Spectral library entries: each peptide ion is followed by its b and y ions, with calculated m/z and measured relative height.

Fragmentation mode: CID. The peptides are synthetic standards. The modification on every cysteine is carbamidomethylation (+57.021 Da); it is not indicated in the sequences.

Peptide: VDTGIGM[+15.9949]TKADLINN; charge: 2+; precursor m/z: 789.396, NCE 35
"247.104","14" (y2)
"316.150","3" (b3)
"360.188","12" (y3)
"373.172","3" (b4)
"394.219","1" (y7++)
"460.231","1" (b9++)
"473.272","6" (y4)
"486.256","23" (b5)
"495.750","1" (b10++)
"518.261","1" (y9++)
"543.277","5" (b6)
"553.263","3" (b11++)
"588.299","4" (y5)
"603.313","2" (y11++)
"609.805","25" (b12++)
"631.824","3" (y12++)
"659.336","9" (y6)
"666.347","65" (b13++)
"682.348","34" (y13++)
"690.313","13" (b7)
"723.369","68" (b14++)
"739.861","8" (y14++)
"787.431","1" (y7)
"791.360","1" (b8)
"888.479","15" (y8)
"919.455","13" (b9)
"990.492","17" (b10)
"1035.514","9" (y9)
"1092.535","53" (y10)
"1105.519","30" (b11)
"1205.620","4" (y11)
"1218.604","64" (b12)
"1262.641","4" (y12)
"1331.688","100" (b13)
"1363.689","1" (y13)
"1445.730","1" (b14)
"1478.716","1" (y14)

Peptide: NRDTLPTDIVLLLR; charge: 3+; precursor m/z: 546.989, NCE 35
"175.119","6" (y1)
"201.147","1" (y3++)
"244.117","1" (b4++)
"257.689","1" (y4++)
"271.151","1" (b2)
"288.203","40" (y2)
"300.659","1" (b5++)
"307.223","6" (y5++)
"349.185","2" (b6++)
"363.765","3" (y6++)
"386.178","1" (b3)
"399.709","4" (b7++)
"401.287","51" (y3)
"421.279","1" (y7++)
"457.222","16" (b8++)
"471.803","1" (y8++)
"487.226","3" (b4)
"513.764","54" (b9++)
"514.371","100" (y4)
"520.329","45" (y9++)
"563.299","89" (b10++)
"576.871","1" (y10++)
"600.310","46" (b5)
"613.440","56" (y5)
"619.841","84" (b11++)
"676.383","88" (b12++)
"684.909","1" (y12++)
"697.363","1" (b6)
"726.524","8" (y6)
"732.925","26" (b13++)
"762.959","1" (y13++)
"798.410","3" (b7)
"841.551","4" (y7)
"913.437","9" (b8)
"942.598","1" (y8)
"1026.521","5" (b9)
"1039.651","2" (y9)
"1125.590","2" (b10)
"1152.735","1" (y10)
"1238.674","1" (b11)
"1351.758","1" (b12)

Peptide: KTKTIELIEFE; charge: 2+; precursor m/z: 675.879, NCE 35
"230.150","2" (b2)
"286.692","1" (b5++)
"295.129","49" (y2)
"351.213","1" (b6++)
"358.245","3" (b3)
"407.755","2" (b7++)
"424.171","11" (y3)
"459.293","2" (b4)
"464.297","4" (b8++)
"528.819","15" (b9++)
"537.255","21" (y4)
"561.308","1" (y9++)
"572.377","17" (b5)
"602.353","58" (b10++)
"611.832","5" (y10++)
"650.340","8" (y5)
"701.419","19" (b6)
"779.382","8" (y6)
"814.503","33" (b7)
"892.466","3" (y7)
"927.587","100" (b8)
"993.514","2" (y8)
"1056.630","88" (b9)
"1121.609","5" (y9)
"1203.698","6" (b10)
"1222.656","11" (y10)

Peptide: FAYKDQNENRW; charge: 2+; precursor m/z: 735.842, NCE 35
"219.113","2" (b2)
"313.153","1" (b5++)
"361.198","4" (y2)
"377.182","1" (b6++)
"382.176","8" (b3)
"434.203","1" (b7++)
"475.241","27" (y3)
"481.210","1" (y7++)
"510.271","4" (b4)
"545.257","33" (y8++)
"604.284","14" (y4)
"625.298","48" (b5)
"626.789","100" (y9++)
"633.797","56" (b10++)
"662.307","23" (y10++)
"718.327","58" (y5)
"753.357","6" (b6)
"846.385","42" (y6)
"867.400","4" (b7)
"961.412","95" (y7)
"996.442","9" (b8)
"1089.507","18" (y8)
"1110.485","3" (b9)
"1252.571","9" (y9)
"1266.586","1" (b10)
"1323.608","1" (y10)

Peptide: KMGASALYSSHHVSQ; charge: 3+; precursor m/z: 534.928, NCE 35
"234.108","14" (y2)
"238.120","1" (b5++)
"260.143","1" (b2)
"273.639","1" (b6++)
"304.151","1" (y5++)
"317.164","1" (b3)
"330.181","1" (b7++)
"333.177","2" (y3)
"347.667","3" (y6++)
"388.201","1" (b4)
"391.183","4" (y7++)
"411.713","1" (b8++)
"455.229","3" (b9++)
"470.236","4" (y4)
"472.715","9" (y8++)
"475.233","3" (b5)
"498.745","1" (b10++)
"529.257","14" (y9++)
"546.270","5" (b6)
"564.775","1" (y10++)
"567.274","1" (b11++)
"607.295","6" (y5)
"608.291","4" (y11++)
"635.803","12" (b12++)
"643.810","2" (y12++)
"659.354","15" (b7)
"672.321","20" (y13++)
"685.338","53" (b13++)
"694.327","9" (y6)
"728.854","70" (b14++)
"737.841","100" (y14++)
"781.359","13" (y7)
"822.418","5" (b8)
"909.450","1" (b9)
"944.422","6" (y8)
"996.482","1" (b10)
"1057.506","1" (y9)
"1128.543","1" (y10)
"1133.541","1" (b11)
"1215.575","1" (y11)

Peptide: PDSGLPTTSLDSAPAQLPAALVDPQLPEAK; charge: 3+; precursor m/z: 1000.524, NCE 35
"300.119","2" (b3)
"343.198","1" (y6++)
"347.193","1" (y3)
"357.140","2" (b4)
"391.724","2" (y7++)
"444.245","55" (y4)
"449.237","1" (y8++)
"470.225","17" (b5)
"555.314","2" (y10++)
"557.329","7" (y5)
"567.277","6" (b6)
"590.832","1" (y11++)
"626.351","1" (y12++)
"668.325","5" (b7)
"674.877","34" (y13++)
"685.388","2" (y6)
"731.419","10" (y14++)
"769.373","11" (b8)
"782.441","100" (y7)
"795.448","3" (y15++)
"830.967","1" (y16++)
"856.405","4" (b9)
"879.493","58" (y17++)
"897.468","80" (y8)
"915.012","14" (y18++)
"958.528","9" (y19++)
"969.489","12" (b10)
"1016.042","2" (y20++)
"1072.583","6" (y21++)
"1084.516","12" (b11)
"1109.620","36" (y10)
"1116.099","1" (y22++)
"1166.623","4" (y23++)
"1171.548","11" (b12)
"1180.657","9" (y11)
"1217.147","1" (y24++)
"1242.585","68" (b13)
"1251.694","3" (y12)
"1265.674","19" (y25++)
"1339.638","2" (b14)
"1348.747","55" (y13)
"1350.726","16" (y27++)
"1410.675","4" (b15)
"1451.756","1" (y29++)
"1461.831","4" (y14)
"1538.733","15" (b16)
"1589.890","1" (y15)
"1651.817","36" (b17)
"1660.927","1" (y16)
"1748.870","1" (b18)
"1757.980","1" (y17)
"1819.907","2" (b19)
"1890.944","2" (b20)

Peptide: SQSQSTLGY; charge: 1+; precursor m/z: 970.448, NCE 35
"352.187","1" (y3)
"431.188","9" (b4)
"453.234","2" (y4)
"518.221","10" (b5)
"540.266","7" (y5)
"619.268","16" (b6)
"668.325","11" (y6)
"732.352","100" (b7)
"755.357","31" (y7)
"789.374","37" (b8)
"883.416","1" (y8)

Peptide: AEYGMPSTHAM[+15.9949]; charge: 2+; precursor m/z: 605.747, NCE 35
"201.087","4" (b2)
"237.090","1" (y2)
"330.145","1" (y6++)
"364.150","6" (b3)
"374.149","1" (y3)
"395.665","1" (y7++)
"421.172","5" (b4)
"424.175","1" (y8++)
"475.197","1" (y4)
"487.705","1" (b9++)
"505.707","56" (y9++)
"523.224","2" (b10++)
"552.212","45" (b5)
"562.229","3" (y5)
"570.228","2" (y10++)
"649.265","1" (b6)
"659.282","100" (y6)
"736.297","1" (b7)
"790.322","8" (y7)
"837.345","1" (b8)
"847.344","18" (y8)
"974.404","1" (b9)
"1010.407","10" (y9)
"1045.441","2" (b10)

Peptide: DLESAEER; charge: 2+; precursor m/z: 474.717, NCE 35
"175.119","2" (y1)
"229.118","49" (b2)
"252.624","1" (y4++)
"296.140","1" (y5++)
"304.162","9" (y2)
"358.161","31" (b3)
"360.662","8" (y6++)
"417.204","3" (y7++)
"433.204","21" (y3)
"445.193","10" (b4)
"504.241","19" (y4)
"516.230","7" (b5)
"591.273","87" (y5)
"645.273","4" (b6)
"720.316","100" (y6)
"774.315","2" (b7)
"833.400","1" (y7)

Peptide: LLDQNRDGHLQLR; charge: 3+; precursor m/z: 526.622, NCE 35
"175.119","2" (y1)
"227.175","4" (b2)
"265.176","1" (y4++)
"288.203","1" (y2)
"333.706","3" (y5++)
"342.202","2" (b3)
"362.217","24" (y6++)
"370.706","1" (b6++)
"416.262","6" (y3)
"419.730","1" (y7++)
"428.220","1" (b7++)
"456.730","1" (b8++)
"470.261","1" (b4)
"497.781","3" (y8++)
"529.346","2" (y4)
"554.802","5" (y9++)
"581.802","3" (b10++)
"584.304","1" (b5)
"618.831","17" (y10++)
"645.831","3" (b11++)
"666.405","1" (y5)
"676.345","100" (y11++)
"702.373","1" (b12++)
"723.426","3" (y6)
"732.887","24" (y12++)
"740.405","1" (b6)
"838.453","1" (y7)
"855.432","13" (b7)
"912.453","1" (b8)
"1049.512","1" (b9)

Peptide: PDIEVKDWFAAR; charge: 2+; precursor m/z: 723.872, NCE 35
"213.087","5" (b2)
"246.156","2" (y2)
"317.193","3" (y3)
"326.171","8" (b3)
"383.188","1" (y6++)
"399.206","1" (b7++)
"447.235","1" (y7++)
"455.214","18" (b4)
"464.262","7" (y4)
"492.245","1" (b8++)
"496.769","11" (y8++)
"554.282","14" (b5)
"561.291","3" (y9++)
"617.833","100" (y10++)
"650.341","31" (y5)
"675.346","15" (y11++)
"682.377","7" (b6)
"765.368","36" (y6)
"797.404","12" (b7)
"893.463","41" (y7)
"983.483","5" (b8)
"992.531","26" (y8)
"1121.574","13" (y9)
"1130.552","3" (b9)
"1201.589","4" (b10)
"1234.658","2" (y10)
"1272.626","4" (b11)
"1349.685","1" (y11)

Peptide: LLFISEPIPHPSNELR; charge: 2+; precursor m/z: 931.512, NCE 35
"288.203","4" (y2)
"374.244","7" (b3)
"417.246","1" (y3)
"475.246","2" (y8++)
"487.328","3" (b4)
"531.289","1" (y4)
"574.329","4" (b10++)
"574.360","4" (b5)
"580.315","6" (y10++)
"618.321","2" (y5)
"644.836","2" (y11++)
"666.372","1" (b12++)
"688.352","5" (y12++)
"703.403","10" (b6)
"715.373","50" (y6)
"723.393","1" (b13++)
"744.894","9" (y13++)
"800.455","12" (b7)
"818.428","29" (y14++)
"844.456","2" (b15++)
"852.432","5" (y7)
"874.970","4" (y15++)
"913.539","43" (b8)
"949.485","98" (y8)
"1010.592","2" (b9)
"1062.569","6" (y9)
"1147.651","28" (b10)
"1159.622","100" (y10)
"1244.704","2" (b11)
"1288.664","12" (y11)
"1331.736","2" (b12)
"1375.696","23" (y12)
"1445.779","2" (b13)
"1488.781","3" (y13)
"1574.821","7" (b14)
"1635.849","1" (y14)
"1687.905","6" (b15)
"1748.933","1" (y15)